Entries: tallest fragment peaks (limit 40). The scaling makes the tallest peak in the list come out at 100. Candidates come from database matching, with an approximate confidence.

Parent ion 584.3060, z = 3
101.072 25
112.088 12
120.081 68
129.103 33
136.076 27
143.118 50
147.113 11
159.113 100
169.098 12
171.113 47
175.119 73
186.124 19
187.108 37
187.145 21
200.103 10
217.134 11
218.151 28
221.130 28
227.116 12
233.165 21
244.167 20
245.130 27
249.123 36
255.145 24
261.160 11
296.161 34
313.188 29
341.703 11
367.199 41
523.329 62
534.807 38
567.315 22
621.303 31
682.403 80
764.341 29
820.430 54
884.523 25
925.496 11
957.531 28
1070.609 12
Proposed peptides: unassigned
Observed mass: 1749.896 Da

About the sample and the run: Sample origin: Neurospora crassa. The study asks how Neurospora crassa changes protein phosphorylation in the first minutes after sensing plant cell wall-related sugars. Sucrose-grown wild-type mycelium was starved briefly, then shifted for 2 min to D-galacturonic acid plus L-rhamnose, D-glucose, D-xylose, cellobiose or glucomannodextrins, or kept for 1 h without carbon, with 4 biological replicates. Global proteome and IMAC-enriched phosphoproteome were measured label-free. Conditions of this sample: strain: FGSC 2489; genotype: wild type; medium: Vogel's salts, pre-grown on 2% sucrose; treatment: glucomannodextrins; dose: 2 mM; time: 2 minute; extract: IMAC phosphopeptide enrichment. For these measurements the instrument was Q Exactive.